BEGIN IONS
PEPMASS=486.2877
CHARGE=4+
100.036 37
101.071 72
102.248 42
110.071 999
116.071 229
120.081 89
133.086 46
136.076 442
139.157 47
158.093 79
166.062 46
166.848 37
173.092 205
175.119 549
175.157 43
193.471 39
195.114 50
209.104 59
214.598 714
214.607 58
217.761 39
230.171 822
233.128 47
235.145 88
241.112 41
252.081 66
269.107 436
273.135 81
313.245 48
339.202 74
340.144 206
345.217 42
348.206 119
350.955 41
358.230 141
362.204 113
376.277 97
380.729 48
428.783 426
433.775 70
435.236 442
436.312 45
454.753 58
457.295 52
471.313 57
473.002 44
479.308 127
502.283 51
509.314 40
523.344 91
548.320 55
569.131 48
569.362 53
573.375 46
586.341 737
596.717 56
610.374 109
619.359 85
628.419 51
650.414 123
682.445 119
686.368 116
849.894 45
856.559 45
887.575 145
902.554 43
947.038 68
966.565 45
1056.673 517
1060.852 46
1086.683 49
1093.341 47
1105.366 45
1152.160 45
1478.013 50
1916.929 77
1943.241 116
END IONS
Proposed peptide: (+229.16)-GAIDHYVTPVK(+229.16)AGR, probability 0.99
Modifications: a TMT 6/10/11-plex tag on the N-terminus and a TMT 6/10/11-plex tag on K11; Elemental formula: C82[13C]8H146N22[15N]2O23; Monoisotopic mass: 1941.1202 Da; Matched intensity: 48%; Cleavages seen: 8 of 13; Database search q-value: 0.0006; Neutral mass: 1941.122 Da; Order taken from the database: G1-A2, P9-G13
Peak labels: 110.071 (H immonium); 136.076 (Y immonium); 158.093 (y1-NH3); 175.119 (y1); 230.171 (cleaved tag); 358.230 (b2); 362.204 (b5++); 428.783 (y6++); 471.313 (b3); 479.308 (y7++); 586.341 (b4); 610.374 (y9++); 682.445 (internal-PVK(+229.16)AG); 856.559 (y6); 1056.673 (y8)

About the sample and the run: The sample under study is from Homo sapiens. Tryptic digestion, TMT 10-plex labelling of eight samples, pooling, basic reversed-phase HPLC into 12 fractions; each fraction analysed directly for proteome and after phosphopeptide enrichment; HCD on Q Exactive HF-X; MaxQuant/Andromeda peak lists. The sample: strain: iPSC line with NKX2-1 GFP and SFTPC tdTomato reporters; material: iPSC-derived alveolar epithelial type 2 cells; genotype: doxycycline-inducible KRAS G12D in AAVS1; extract: whole proteome; tmt mix: doxycycline vs vehicle. Cleaved with trypsin. Spectra from Q Exactive HF-X. Processing: isotope clusters collapsed and converted to charge 1; other peaks left as measured.